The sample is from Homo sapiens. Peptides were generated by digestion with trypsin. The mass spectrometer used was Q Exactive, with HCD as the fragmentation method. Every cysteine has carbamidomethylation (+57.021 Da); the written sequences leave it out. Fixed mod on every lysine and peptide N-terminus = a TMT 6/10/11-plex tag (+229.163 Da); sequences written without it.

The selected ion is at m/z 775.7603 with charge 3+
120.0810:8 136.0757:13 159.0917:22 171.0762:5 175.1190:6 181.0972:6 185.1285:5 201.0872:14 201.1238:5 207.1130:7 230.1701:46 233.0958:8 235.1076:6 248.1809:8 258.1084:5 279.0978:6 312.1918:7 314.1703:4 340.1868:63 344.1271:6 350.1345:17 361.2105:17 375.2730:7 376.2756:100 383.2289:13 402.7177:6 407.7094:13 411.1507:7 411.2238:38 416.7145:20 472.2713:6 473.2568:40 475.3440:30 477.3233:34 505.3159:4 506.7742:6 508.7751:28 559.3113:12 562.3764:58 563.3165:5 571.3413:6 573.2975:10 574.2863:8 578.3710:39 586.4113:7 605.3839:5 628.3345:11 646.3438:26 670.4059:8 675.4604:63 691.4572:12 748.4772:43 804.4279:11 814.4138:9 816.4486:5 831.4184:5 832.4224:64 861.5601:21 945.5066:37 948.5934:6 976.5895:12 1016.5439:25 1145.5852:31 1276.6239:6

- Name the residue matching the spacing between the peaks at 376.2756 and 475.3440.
  Difference 99.0684, in line with valine (V) (residue mass 99.0684).

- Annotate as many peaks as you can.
  immonium W 159.09, LA internal 185.13, AE internal 201.09, IS internal 201.12, intact tag 230.17, MT internal 233.10, LAE internal 314.17, b1 361.21, y1 376.28, y2 475.34, b3 559.31, y3 562.38, b4-H2O 628.33, b4 646.34, y4 675.46, a5 804.43, b5-H2O 814.41, b5 832.42, y6 861.56, b6 945.51, y7 948.59, b7 1016.54, b8 1145.59, b9 1276.62

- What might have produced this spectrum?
    MPTSWLAEMTSSVISVK: 99%